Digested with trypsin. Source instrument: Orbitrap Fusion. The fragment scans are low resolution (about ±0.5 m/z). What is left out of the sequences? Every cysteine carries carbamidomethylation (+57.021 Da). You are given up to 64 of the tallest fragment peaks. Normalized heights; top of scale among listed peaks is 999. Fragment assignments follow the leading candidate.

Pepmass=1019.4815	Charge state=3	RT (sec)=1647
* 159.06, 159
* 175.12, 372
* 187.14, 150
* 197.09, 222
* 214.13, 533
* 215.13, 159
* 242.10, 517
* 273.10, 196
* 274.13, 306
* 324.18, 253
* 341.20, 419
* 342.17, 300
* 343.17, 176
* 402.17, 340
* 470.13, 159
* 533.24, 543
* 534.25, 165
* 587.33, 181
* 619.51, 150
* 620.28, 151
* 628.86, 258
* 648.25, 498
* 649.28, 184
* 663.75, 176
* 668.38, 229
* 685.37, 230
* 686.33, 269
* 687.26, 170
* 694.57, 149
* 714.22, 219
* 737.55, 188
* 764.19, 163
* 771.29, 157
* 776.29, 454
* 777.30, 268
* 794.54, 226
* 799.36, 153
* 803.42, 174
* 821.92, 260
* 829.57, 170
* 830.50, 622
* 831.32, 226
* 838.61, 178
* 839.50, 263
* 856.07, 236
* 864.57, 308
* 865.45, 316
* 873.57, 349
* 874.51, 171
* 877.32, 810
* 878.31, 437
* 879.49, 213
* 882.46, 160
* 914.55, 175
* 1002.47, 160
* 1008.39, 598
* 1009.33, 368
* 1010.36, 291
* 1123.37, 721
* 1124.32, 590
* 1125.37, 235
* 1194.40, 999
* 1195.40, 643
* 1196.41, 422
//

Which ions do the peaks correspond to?
175.12 = y1; 274.13 = y2; 402.17 = y3; 533.24 = y4; 648.25 = y5; 776.29 = y6; 877.32 = y7; 1008.39 = y8; 1123.37 = y9; 1194.40 = y10; 242.10 = b2; 341.20 = b3; 470.13 = b4; 803.42 = b14 2+; 882.46 = b16 2+; 324.18 = b3-NH3; 714.22 = b6-NH3; 794.54 = b14-H2O 2+; 873.57 = b16-H2O 2+; 214.13 = a2; 534.25 = y4 M+1; 649.28 = y5 M+1; 777.30 = y6 M+1; 878.31 = y7 M+1; 1009.33 = y8 M+1; 1124.32 = y9 M+1; 1195.40 = y10 M+1

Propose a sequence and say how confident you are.
QLVENFDKDTTLSNASVADMTQDMQVR (99%)

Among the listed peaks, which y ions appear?
y1, y2, y3, y4, y5, y6, y7, y8, y9 and y10.

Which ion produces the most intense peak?
That's y10 at m/z 1194.40, in other words the last 10 residues (ADMTQDMQVR), charge 1+.